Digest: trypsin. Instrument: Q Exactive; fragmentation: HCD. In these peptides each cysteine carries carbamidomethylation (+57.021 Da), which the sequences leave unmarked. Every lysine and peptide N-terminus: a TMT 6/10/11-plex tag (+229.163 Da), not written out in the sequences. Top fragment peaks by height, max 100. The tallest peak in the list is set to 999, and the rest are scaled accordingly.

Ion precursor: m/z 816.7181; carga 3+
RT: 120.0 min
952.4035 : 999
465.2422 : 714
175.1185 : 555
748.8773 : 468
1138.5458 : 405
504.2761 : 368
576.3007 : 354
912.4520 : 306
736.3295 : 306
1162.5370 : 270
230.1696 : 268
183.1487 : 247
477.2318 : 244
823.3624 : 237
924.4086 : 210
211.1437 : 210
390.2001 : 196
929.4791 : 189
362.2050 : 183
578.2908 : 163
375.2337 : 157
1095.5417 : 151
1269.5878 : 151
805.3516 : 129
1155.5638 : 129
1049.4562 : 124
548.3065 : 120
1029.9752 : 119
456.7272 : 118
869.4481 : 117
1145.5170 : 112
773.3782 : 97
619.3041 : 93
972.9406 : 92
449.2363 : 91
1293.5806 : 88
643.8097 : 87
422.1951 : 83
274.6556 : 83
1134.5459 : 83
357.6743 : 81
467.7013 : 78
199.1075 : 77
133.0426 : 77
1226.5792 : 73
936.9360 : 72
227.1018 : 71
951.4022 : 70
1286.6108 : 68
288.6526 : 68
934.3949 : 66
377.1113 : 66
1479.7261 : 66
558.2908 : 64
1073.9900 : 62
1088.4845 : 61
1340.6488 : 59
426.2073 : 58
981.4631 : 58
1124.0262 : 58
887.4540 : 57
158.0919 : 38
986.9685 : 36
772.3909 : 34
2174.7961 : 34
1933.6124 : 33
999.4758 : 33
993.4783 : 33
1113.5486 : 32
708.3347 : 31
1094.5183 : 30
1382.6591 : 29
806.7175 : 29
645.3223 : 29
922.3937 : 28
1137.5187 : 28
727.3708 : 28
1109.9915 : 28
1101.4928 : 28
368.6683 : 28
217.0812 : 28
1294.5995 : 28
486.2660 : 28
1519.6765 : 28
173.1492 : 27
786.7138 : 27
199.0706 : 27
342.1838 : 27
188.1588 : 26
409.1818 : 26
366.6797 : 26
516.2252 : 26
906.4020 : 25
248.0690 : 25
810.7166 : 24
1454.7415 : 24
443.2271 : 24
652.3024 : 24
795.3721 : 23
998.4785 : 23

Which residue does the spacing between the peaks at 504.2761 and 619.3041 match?
Gap of 115.0280 observed, consistent with residue mass 115.0269 for aspartate (D).

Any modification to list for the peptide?
No modifications to list.

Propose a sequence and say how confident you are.
CSVCSEPIMPEPGRDETVR [very strong]

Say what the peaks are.
175.1185	y1 +R
375.2337	y3 +TV
504.2761	y4 +E
619.3041	y5 +D
929.4791	y8 +PGR
465.2422	y8++
1155.5638	y10 +PE
578.2908	y10++
1286.6108	y11 +M
643.8097	y11++
748.8773	y13++ +PI
936.9360	y16++ +CSE
1029.9752	y18++ +SV
390.2001	b1 +C
477.2318	b2 +S
576.3007	b3 +V
736.3295	b4 +C
823.3624	b5 +S
952.4035	b6 +E
1049.4562	b7 +P
1162.5370	b8 +I
1293.5806	b9 +M
1519.6765	b11 +PE
972.9406	b15++
1137.5187	b18++ +ETV
158.0919	y1-NH3
486.2660	y4-H2O
912.4520	y8-NH3
456.7272	y8-NH3++
1138.5458	y10-NH3
1269.5878	y11-NH3
1382.6591	y12-NH3
1479.7261	y13-NH3
558.2908	b3-H2O
805.3516	b5-H2O
934.3949	b6-H2O
362.2050	a1
449.2363	a2
548.3065	a3
708.3347	a4
795.3721	a5
924.4086	a6
1134.5459	a8
810.7166	precursor-H2O+++
183.1487	PI-CO internal
199.0706	SE-H2O internal
199.1075	EP-CO internal
211.1437	PI internal
217.0812	SE internal
227.1018	EP internal
248.0690	CS internal
342.1838	PIM internal
377.1113	CSE internal
426.2073	PGRD internal
652.3024	PEPGRD internal
133.0426	imm C(cam)
230.1696	cleaved tag

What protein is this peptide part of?
Zyxin (ZYX, Q15942), residues 504 to 522.

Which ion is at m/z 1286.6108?
Ion: y11. m/z: 1286.6108. Corresponds to the last 11 residues (MPEPGRDETVR), charge 1+.

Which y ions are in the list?
y1, y3, y4, y5, y8, y10, y11, y13, y16 and y18.

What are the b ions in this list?
b1, b2, b3, b4, b5, b6, b7, b8, b9, b11, b15 and b18.